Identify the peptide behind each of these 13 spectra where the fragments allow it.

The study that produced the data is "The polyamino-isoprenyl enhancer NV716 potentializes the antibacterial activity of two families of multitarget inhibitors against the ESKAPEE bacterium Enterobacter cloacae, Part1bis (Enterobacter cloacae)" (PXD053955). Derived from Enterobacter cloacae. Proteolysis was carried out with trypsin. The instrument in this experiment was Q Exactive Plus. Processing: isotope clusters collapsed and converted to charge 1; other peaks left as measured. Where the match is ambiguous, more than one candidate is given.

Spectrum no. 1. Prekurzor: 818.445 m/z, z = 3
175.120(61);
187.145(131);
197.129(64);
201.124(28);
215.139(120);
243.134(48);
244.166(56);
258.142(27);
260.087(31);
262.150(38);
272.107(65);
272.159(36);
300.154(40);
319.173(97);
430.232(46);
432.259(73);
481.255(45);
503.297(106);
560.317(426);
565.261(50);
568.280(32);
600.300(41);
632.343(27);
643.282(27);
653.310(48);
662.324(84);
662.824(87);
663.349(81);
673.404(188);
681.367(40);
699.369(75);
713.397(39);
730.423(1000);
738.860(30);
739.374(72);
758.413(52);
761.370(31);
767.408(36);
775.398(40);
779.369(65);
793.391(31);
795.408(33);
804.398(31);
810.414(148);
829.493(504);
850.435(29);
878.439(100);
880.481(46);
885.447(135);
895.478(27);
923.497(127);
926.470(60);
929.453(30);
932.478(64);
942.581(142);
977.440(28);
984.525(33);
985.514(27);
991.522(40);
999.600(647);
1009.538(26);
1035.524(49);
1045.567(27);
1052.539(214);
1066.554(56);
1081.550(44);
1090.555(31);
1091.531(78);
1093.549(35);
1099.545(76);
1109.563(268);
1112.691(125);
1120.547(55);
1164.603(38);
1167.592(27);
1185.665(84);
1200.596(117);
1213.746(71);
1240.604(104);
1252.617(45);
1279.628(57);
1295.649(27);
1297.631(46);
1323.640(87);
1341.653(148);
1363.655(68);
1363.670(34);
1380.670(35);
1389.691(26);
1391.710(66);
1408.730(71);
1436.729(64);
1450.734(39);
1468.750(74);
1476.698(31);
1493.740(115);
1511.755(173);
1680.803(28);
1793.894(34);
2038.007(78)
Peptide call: ATHK[Carbamyl]SIELEGMTLGLVGLGAIGSR, probability 90%
Organism: Enterobacter cloacae
Measured neutral mass: 2452.313 Da
Identified fragments: 175.120 y1+; 262.150 y2+; 319.173 y3+; 432.259 y4+; 503.297 y5+; 560.317 y6+; 673.404 y7+; 730.423 y8+; 829.493 y9+; 942.581 y10+; 999.600 y11+; 1112.691 y12+; 481.255 b4+; 681.367 b6+; 810.414 b7+; 923.497 b8+; 1052.539 b9+; 1109.563 b10+; 1240.604 b11+; 1341.653 b12+; 1511.755 b14+; 713.397 y8-NH3+; 793.391 b7-NH3+; 1035.524 b9-NH3+; 1323.640 b12-H2O+; 662.324 b12-H2O++; 1436.729 b13-H2O+; 1493.740 b14-H2O+; 187.145 TL-CO internal; 197.129 TL-H2O internal; 201.124 SI internal; 215.139 TL internal; 243.134 IE internal; 272.159 TLG internal; 300.154 LEG internal; 662.824 b12-H2O++ M+1

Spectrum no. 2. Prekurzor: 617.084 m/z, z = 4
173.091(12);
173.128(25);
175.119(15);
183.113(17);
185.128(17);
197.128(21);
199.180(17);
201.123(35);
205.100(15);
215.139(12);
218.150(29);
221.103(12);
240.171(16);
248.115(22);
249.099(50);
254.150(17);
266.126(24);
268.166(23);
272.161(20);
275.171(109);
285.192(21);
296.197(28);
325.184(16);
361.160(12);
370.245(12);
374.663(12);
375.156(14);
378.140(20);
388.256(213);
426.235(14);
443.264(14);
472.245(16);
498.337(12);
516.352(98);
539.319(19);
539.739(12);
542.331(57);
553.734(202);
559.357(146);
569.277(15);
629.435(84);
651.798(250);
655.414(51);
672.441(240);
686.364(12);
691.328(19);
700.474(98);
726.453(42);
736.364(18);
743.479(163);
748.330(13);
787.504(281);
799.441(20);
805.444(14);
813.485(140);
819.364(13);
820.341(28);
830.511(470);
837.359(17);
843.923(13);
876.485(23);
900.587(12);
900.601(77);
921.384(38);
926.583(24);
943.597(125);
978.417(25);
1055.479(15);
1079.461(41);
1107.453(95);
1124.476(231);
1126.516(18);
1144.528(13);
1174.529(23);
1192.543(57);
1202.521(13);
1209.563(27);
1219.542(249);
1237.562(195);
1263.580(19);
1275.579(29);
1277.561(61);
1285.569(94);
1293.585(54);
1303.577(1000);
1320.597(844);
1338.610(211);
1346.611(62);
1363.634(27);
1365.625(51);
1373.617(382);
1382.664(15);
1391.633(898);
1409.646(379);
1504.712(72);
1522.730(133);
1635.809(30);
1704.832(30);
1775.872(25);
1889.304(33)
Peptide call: QHEFSHATGELTALLSAIK[Carbamyl]LGAK, probability 90%
Measured neutral mass: 2464.307 Da
Identified fragments: 218.150 y2+; 275.171 y3+; 388.256 y4+; 559.357 y5+; 672.441 y6+; 743.479 y7+; 830.511 y8+; 943.597 y9+; 266.126 b2+; 837.359 b7+; 1124.476 b10+; 1237.562 b11+; 1338.610 b12+; 1409.646 b13+; 1522.730 b14+; 1635.809 b15+; 201.123 y2-NH3+; 370.245 y4-H2O+; 542.331 y5-NH3+; 655.414 y6-NH3+; 726.453 y7-NH3+; 813.485 y8-NH3+; 248.115 b2-H2O+; 249.099 b2-NH3+; 378.140 b3-NH3+; 374.663 b6-H2O++; 375.156 b6-NH3++; 820.341 b7-NH3+; 921.384 b8-NH3+; 978.417 b9-NH3+; 1107.453 b10-NH3+; 553.734 b10-H2O++; 1219.542 b11-H2O+; 1320.597 b12-H2O+; 1391.633 b13-H2O+; 1504.712 b14-H2O+; 1704.832 b16-H2O+; 1775.872 b17-H2O+; 1209.563 a11+; 173.091 AT internal; 185.128 AL internal; 197.128 LT-H2O internal; 215.139 LT internal; 254.150 LSA-H2O internal; 272.161 LSA internal; 285.192 IK[Carbamyl] internal; 443.264 SAIK[Carbamyl] internal

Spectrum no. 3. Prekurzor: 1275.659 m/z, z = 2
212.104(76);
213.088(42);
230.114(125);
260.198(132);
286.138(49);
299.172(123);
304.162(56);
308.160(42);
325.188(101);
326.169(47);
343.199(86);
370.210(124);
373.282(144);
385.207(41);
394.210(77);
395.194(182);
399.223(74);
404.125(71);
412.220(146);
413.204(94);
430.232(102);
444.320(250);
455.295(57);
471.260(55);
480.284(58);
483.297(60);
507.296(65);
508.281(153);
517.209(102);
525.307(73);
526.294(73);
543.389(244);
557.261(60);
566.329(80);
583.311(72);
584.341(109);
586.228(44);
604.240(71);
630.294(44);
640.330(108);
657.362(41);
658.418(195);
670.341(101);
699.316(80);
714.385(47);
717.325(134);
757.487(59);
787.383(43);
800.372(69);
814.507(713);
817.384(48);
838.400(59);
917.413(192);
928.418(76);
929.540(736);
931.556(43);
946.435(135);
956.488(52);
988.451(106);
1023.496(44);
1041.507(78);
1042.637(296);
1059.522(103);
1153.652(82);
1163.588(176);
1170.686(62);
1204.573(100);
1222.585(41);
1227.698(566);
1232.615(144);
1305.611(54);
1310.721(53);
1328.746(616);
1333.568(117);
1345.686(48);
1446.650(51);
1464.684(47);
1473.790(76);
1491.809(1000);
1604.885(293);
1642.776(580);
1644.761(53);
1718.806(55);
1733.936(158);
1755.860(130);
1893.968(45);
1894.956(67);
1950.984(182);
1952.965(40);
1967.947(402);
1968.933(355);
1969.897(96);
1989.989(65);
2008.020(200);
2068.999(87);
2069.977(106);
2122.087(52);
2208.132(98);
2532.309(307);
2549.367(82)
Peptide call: QTLSLGGC[Carbamidomethyl]EIYTGQLN[Deamidated]GVDVALLK, probability 99%
Organism: Enterobacter cloacae
Measured neutral mass: 2549.303 Da
Identified fragments: 260.198 y2+; 373.282 y3+; 444.320 y4+; 543.389 y5+; 658.418 y6+; 757.487 y7+; 814.507 y8+; 929.540 y9+; 1170.686 y11+; 1227.698 y12+; 1328.746 y13+; 1491.809 y14+; 1604.885 y15+; 1733.936 y16+; 1893.968 y17+; 1950.984 y18+; 2008.020 y19+; 2208.132 y21+; 230.114 b2+; 343.199 b3+; 430.232 b4+; 657.362 b7+; 817.384 b8+; 946.435 b9+; 1059.522 b10+; 1222.585 b11+; 1153.652 y11-NH3+; 1473.790 y14-H2O+; 1989.989 y19-H2O+; 212.104 b2-H2O+; 213.088 b2-NH3+; 325.188 b3-H2O+; 326.169 b3-NH3+; 412.220 b4-H2O+; 413.204 b4-NH3+; 525.307 b5-H2O+; 526.294 b5-NH3+; 583.311 b6-NH3+; 640.330 b7-NH3+; 800.372 b8-NH3+; 928.418 b9-H2O+; 1041.507 b10-H2O+; 1204.573 b11-H2O+; 1305.611 b12-H2O+; 1718.806 b16-H2O+; 299.172 GQL internal; 385.207 LN[Deamidated]GV internal; 399.223 DVAL internal; 404.125 GGC[Carbamidomethyl]E internal; 1894.956 y17+ M+1

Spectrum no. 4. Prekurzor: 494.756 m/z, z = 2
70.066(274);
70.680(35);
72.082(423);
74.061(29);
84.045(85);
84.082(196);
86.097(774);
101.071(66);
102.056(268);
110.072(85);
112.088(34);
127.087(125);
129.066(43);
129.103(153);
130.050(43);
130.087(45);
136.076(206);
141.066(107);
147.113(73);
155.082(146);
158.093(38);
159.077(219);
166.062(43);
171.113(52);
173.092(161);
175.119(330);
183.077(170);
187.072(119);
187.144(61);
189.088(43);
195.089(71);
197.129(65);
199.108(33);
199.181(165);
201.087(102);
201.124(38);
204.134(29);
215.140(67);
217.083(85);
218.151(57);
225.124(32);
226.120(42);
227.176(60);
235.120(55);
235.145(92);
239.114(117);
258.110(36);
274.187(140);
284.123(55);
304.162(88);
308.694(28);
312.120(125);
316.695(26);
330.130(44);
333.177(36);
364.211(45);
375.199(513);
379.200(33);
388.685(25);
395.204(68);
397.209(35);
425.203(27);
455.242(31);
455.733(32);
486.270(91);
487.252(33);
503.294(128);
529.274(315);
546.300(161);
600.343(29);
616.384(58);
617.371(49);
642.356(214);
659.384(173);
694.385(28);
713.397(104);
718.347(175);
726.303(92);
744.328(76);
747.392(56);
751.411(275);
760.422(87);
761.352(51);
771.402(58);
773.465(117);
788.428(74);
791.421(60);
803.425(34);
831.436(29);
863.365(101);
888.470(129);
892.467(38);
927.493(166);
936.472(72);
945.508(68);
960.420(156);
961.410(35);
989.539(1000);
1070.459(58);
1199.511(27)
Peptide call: EAELK[Carbamyl]AER, probability 90%
Measured neutral mass: 987.497 Da
Identified fragments: 175.119 y1+; 304.162 y2+; 375.199 y3+; 546.300 y4+; 659.384 y5+; 788.428 y6+; 201.087 b2+; 330.130 b3+; 158.093 y1-NH3+; 529.274 y4-NH3+; 642.356 y5-NH3+; 771.402 y6-NH3+; 183.077 b2-H2O+; 312.120 b3-H2O+; 425.203 b4-H2O+; 102.056 a1+; 173.092 a2+; 84.045 Imm-E-H2O; 86.097 Imm-L/I; 112.088 Imm-R-NH3

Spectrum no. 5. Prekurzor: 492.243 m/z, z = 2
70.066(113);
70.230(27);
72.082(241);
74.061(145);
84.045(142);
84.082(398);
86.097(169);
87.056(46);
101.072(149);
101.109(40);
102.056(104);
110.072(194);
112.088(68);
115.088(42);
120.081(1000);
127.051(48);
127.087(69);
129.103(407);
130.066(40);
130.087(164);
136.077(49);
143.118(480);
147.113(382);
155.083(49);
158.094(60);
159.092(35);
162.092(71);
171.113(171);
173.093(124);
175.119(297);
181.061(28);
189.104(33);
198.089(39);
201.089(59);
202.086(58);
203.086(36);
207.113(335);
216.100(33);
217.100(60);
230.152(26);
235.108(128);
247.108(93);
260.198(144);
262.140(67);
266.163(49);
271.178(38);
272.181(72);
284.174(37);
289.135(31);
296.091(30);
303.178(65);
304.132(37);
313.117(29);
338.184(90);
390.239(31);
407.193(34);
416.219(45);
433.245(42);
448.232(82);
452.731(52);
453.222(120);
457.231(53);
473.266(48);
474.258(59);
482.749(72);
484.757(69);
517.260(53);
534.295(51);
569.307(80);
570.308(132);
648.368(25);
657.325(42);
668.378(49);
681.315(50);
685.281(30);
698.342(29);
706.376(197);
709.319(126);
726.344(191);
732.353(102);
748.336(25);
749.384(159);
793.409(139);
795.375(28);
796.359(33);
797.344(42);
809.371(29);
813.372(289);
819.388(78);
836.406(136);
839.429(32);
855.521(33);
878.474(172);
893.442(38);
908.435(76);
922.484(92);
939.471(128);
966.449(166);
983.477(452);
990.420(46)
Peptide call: FSSQTK[Carbamyl]DK, probability 90%
Measured neutral mass: 982.471 Da
Identified fragments: 147.113 y1+; 262.140 y2+; 433.245 y3+; 534.295 y4+; 749.384 y6+; 836.406 y7+; 235.108 b2+; 129.103 y1-H2O+; 130.087 y1-NH3+; 416.219 y3-NH3+; 517.260 y4-NH3+; 732.353 y6-NH3+; 819.388 y7-NH3+; 217.100 b2-H2O+; 304.132 b3-H2O+; 207.113 a2+; 983.477 p+; 74.061 Imm-T; 84.045 Imm-Q-NH3; 84.082 Imm-K-NH3; 101.072 Imm-Q; 101.109 Imm-K; 120.081 Imm-F

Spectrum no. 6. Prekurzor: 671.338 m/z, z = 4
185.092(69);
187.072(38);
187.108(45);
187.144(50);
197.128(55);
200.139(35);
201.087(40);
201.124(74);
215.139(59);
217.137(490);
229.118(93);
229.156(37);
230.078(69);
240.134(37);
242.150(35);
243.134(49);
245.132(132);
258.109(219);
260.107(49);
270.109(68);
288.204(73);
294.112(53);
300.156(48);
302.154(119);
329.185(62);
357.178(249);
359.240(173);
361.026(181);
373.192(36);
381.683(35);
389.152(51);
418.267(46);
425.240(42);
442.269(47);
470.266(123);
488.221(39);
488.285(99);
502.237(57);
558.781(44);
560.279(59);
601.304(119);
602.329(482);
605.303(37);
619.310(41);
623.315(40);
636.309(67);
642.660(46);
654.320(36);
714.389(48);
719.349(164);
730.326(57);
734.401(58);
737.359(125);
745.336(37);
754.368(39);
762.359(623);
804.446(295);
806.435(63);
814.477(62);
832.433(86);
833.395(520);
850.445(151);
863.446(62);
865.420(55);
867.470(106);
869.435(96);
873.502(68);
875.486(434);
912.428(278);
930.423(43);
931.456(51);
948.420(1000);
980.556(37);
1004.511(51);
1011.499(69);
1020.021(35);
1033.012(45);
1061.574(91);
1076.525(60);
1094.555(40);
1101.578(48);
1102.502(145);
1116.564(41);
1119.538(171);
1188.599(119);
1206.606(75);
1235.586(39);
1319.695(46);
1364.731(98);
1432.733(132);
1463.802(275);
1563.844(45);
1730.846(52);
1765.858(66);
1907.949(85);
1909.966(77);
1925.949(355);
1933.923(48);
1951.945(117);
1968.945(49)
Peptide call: none found
Measured neutral mass: 2681.323 Da

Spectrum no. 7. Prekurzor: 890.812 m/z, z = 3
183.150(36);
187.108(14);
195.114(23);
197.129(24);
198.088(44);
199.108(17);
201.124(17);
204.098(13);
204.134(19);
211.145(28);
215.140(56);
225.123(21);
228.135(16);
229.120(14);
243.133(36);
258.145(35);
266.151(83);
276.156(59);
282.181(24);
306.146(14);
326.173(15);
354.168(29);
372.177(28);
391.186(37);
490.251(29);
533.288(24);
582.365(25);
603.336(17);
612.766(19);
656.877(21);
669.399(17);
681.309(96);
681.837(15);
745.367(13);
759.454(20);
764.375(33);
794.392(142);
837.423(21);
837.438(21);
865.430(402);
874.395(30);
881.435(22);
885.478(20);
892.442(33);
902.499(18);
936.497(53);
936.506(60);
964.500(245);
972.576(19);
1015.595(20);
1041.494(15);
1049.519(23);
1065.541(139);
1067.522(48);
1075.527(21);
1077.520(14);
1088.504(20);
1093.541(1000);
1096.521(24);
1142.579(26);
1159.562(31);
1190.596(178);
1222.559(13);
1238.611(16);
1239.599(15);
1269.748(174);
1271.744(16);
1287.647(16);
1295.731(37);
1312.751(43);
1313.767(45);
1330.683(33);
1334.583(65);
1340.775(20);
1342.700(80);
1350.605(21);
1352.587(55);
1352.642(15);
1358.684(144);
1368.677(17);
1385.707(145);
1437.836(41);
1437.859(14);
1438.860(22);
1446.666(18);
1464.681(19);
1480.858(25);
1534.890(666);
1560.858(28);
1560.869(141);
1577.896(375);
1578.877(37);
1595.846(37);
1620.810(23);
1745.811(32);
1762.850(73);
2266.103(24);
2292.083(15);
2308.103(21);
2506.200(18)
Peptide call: TGNRHDLAVEPPAPTVLQK[Carbamyl]LVDEK, probability 80%
Measured neutral mass: 2669.414 Da
Identified fragments: 276.156 y2+; 391.186 y3+; 490.251 y4+; 603.336 y5+; 902.499 y7+; 1312.751 y11+; 656.877 y11++; 1577.896 y14+; 681.309 b6+; 794.392 b7+; 865.430 b8+; 964.500 b9+; 1093.541 b10+; 1190.596 b11+; 1287.647 b12+; 1358.684 b13+; 258.145 y2-H2O+; 885.478 y7-NH3+; 1295.731 y11-NH3+; 1560.858 y14-NH3+; 1075.527 b10-H2O+; 837.438 a8+; 936.506 a9+; 1065.541 a10+; 1330.683 a13+; 195.114 PP internal; 199.108 PT internal; 201.124 TV internal; 229.120 DL internal; 266.151 PPA internal; 326.173 VEP internal

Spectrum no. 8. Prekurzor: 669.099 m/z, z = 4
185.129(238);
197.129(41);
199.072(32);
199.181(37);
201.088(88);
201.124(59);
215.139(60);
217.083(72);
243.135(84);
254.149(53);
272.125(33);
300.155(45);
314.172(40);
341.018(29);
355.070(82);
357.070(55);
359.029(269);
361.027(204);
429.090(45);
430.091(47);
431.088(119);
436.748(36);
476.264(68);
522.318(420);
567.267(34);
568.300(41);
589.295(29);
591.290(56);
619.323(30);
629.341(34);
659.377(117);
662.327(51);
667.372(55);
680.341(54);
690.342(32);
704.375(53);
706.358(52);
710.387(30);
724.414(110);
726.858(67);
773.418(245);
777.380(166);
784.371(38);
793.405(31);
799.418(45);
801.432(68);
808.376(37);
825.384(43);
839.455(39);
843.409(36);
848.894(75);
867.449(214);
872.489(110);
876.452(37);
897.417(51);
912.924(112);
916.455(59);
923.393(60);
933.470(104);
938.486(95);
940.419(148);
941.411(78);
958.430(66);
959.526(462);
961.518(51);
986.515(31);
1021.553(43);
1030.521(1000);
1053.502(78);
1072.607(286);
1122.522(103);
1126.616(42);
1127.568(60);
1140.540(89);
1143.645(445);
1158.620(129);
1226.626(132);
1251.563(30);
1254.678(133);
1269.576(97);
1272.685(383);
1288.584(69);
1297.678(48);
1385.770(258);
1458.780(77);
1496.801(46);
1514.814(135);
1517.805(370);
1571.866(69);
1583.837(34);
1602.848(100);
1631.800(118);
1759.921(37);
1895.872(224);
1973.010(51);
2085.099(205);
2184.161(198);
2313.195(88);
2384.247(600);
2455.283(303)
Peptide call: LAAEVLEM[Carbamidomethyl]IEPYVKPGVSTGELDR, probability 45% or LAAEVLE[Carbamidomethyl]MIEPYVKPGVSTGELDR, probability 10% or LAAE[Carbamidomethyl]VLEMIEPYVKPGVSTGELDR, probability 10% or LAAEVLEMIE[Carbamidomethyl]PYVKPGVSTGELDR, probability 5%
Measured neutral mass: 2672.367 Da
Identified fragments, assuming the first: 589.295 y5+; 690.342 y6+; 777.380 y7+; 876.452 y8+; 933.470 y9+; 1030.521 y10+; 1158.620 y11+; 629.341 y12++; 1517.805 y14+; 1759.921 y16+; 185.129 b2+; 2085.099 b19+; 2384.247 b22+; 916.455 y9-NH3+; 1127.568 b21-NH3++; 254.149 PGV internal; 272.125 AAE internal; 300.155 AEV internal

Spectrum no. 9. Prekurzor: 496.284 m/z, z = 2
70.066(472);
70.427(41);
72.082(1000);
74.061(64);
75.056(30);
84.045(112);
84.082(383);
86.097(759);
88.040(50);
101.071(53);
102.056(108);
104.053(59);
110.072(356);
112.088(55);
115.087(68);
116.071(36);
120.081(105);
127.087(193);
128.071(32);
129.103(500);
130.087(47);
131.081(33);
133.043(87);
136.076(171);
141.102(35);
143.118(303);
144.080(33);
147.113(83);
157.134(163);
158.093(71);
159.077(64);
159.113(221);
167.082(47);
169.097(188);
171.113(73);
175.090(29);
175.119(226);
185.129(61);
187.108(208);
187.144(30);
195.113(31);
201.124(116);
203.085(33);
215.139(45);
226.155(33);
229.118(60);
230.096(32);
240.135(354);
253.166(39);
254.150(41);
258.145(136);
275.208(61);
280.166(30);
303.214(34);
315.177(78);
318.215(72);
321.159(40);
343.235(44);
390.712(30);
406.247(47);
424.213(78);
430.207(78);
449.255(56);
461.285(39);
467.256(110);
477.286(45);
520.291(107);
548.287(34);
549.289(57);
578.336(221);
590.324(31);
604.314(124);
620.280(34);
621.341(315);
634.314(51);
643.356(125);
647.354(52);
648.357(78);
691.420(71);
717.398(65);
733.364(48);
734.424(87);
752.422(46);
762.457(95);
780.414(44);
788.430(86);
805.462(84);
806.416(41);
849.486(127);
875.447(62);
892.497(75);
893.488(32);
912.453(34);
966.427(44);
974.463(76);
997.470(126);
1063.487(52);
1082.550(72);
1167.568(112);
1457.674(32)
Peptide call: VSAITAMK[Carbamyl]K, probability 90%
Measured neutral mass: 990.553 Da
Identified fragments: 147.113 y1+; 318.215 y2+; 449.255 y3+; 520.291 y4+; 621.341 y5+; 734.424 y6+; 805.462 y7+; 892.497 y8+; 187.108 b2+; 258.145 b3+; 129.103 y1-H2O+; 130.087 y1-NH3+; 604.314 y5-NH3+; 717.398 y6-NH3+; 788.430 y7-NH3+; 169.097 b2-H2O+; 240.135 b3-H2O+; 159.113 a2+; 72.082 Imm-V; 74.061 Imm-T; 84.082 Imm-K-NH3; 86.097 Imm-L/I; 104.053 Imm-M

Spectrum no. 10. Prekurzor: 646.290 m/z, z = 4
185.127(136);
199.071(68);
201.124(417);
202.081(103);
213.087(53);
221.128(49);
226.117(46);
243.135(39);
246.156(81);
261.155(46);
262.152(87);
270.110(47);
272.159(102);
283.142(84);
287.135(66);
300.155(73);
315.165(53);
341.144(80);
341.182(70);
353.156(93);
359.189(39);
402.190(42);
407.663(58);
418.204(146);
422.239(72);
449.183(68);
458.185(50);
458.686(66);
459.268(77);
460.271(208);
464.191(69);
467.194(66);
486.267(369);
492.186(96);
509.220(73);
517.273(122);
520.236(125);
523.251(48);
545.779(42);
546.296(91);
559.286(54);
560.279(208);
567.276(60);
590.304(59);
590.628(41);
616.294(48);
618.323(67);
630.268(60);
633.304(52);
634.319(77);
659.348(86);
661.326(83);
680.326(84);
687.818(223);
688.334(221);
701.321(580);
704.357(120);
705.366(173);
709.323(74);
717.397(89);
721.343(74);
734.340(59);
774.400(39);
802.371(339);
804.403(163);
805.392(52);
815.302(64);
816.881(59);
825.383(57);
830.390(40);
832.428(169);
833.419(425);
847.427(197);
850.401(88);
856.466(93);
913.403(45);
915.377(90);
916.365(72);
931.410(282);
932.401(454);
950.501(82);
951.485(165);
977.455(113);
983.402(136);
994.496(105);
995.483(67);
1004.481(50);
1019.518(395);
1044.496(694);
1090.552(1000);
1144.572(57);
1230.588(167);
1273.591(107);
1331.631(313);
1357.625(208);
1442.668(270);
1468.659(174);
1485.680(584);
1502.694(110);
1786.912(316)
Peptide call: QEKEDSDTFQGEGHFSVDEK[Carbamyl]AR, probability 35%
Measured neutral mass: 2581.131 Da
Identified fragments: 246.156 y2+; 546.296 y4+; 661.326 y5+; 847.427 y7+; 283.142 y7+++; 994.496 y8+; 687.818 y12++; 1502.694 y13+; 825.383 y14++; 630.268 b5+; 467.194 b8++; 830.390 y7-NH3+; 977.455 y8-NH3+; 1357.625 y12-NH3+; 1485.680 y13-NH3+; 816.881 y14-NH3++; 815.302 b7-NH3+; 407.663 b7-H2O++; 915.377 b8-H2O+; 916.365 b8-NH3+; 458.185 b8-H2O++; 458.686 b8-NH3++

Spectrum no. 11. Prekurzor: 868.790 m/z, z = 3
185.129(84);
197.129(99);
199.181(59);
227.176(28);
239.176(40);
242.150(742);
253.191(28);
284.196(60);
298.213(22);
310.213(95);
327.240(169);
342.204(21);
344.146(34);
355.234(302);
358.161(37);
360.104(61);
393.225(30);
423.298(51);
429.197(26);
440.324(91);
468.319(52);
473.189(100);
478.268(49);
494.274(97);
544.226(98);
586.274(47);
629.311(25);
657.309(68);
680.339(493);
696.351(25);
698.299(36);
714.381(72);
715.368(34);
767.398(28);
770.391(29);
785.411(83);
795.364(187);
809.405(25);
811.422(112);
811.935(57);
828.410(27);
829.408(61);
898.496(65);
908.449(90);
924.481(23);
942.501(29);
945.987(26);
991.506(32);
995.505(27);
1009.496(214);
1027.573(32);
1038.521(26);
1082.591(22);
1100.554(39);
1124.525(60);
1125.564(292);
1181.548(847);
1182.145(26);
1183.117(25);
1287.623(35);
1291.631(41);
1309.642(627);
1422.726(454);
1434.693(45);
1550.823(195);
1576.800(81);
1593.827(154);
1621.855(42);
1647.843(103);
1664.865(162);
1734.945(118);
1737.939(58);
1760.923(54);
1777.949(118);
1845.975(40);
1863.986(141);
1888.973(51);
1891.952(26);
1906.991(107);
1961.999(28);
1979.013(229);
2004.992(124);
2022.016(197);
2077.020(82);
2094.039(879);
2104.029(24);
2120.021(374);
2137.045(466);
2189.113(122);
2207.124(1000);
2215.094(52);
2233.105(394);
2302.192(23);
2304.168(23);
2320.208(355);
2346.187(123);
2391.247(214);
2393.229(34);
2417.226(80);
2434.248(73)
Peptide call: no confident match
Measured neutral mass: 2603.348 Da

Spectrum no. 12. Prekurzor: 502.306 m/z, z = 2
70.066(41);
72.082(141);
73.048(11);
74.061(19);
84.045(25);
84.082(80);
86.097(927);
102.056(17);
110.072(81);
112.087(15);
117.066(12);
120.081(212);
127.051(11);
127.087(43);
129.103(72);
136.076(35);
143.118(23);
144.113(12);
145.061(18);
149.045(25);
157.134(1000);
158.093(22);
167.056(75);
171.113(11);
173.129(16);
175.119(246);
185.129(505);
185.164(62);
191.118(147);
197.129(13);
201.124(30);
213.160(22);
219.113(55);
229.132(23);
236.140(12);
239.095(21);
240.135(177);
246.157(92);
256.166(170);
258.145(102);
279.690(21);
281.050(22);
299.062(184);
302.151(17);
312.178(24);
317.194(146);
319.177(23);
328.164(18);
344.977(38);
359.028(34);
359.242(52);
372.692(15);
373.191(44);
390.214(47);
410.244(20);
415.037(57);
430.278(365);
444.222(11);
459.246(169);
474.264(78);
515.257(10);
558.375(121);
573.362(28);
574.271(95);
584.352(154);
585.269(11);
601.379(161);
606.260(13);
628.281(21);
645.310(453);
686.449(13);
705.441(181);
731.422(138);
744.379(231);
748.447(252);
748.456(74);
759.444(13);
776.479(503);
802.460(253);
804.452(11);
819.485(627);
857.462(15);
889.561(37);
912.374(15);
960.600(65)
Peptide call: AIAFK[Carbamyl]LAAR, probability 90%
Measured neutral mass: 1002.597 Da
Identified fragments: 175.119 y1+; 246.157 y2+; 317.194 y3+; 430.278 y4+; 601.379 y5+; 748.447 y6+; 819.485 y7+; 410.244 y7++; 185.129 b2+; 256.166 b3+; 158.093 y1-NH3+; 229.132 y2-NH3+; 584.352 y5-NH3+; 731.422 y6-NH3+; 802.460 y7-NH3+; 157.134 a2+; 191.118 AF-CO internal; 219.113 AF internal; 319.177 FK[Carbamyl] internal; 390.214 AFK[Carbamyl] internal; 86.097 Imm-L/I; 112.087 Imm-R-NH3; 120.081 Imm-F

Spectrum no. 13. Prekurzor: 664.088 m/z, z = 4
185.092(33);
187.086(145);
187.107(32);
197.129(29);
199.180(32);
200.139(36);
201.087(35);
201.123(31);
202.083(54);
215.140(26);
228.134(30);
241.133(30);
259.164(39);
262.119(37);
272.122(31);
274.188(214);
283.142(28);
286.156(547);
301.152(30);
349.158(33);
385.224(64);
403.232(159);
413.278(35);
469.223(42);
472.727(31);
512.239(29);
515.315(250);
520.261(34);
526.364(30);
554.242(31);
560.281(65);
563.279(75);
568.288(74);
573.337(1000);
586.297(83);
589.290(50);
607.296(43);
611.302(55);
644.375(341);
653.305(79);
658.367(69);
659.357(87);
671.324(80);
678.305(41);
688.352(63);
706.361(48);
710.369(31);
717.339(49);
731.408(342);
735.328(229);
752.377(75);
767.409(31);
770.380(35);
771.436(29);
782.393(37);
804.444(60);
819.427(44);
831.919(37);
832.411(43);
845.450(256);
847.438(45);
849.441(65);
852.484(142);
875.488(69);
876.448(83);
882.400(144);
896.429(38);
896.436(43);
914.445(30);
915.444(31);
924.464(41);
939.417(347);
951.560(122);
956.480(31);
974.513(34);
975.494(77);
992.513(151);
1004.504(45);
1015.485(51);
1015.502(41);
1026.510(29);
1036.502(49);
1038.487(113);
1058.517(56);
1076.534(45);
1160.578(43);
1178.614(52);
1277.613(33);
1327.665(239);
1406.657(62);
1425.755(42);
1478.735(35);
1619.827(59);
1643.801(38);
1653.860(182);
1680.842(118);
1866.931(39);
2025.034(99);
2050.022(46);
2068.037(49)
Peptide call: VWVSNPSWPNHK[Carbamyl]SVFNSAGLEVR, probability 85%
Measured neutral mass: 2652.323 Da
Identified fragments: 274.188 y2+; 403.232 y3+; 573.337 y5+; 644.375 y6+; 731.408 y7+; 845.450 y8+; 992.513 y9+; 1178.614 y11+; 849.441 y15++; 2068.037 y18+; 286.156 b2+; 385.224 b3+; 586.297 b5+; 770.380 b7+; 956.480 b8+; 974.513 y9-H2O+; 975.494 y9-NH3+; 1680.842 y15-NH3+; 1866.931 y16-NH3+; 2050.022 y18-H2O+; 568.288 b5-H2O+; 752.377 b7-H2O+; 1036.502 b9-NH3+; 1643.801 b14-H2O+; 896.436 b15-NH3++; 185.092 PS internal; 187.107 VS internal; 202.083 SN internal; 262.119 FN internal; 283.142 VSN-H2O internal; 301.152 VSN internal; 520.261 PNHK[Carbamyl] internal; 607.296 PNHK[Carbamyl]S internal; 706.361 PNHK[Carbamyl]SV internal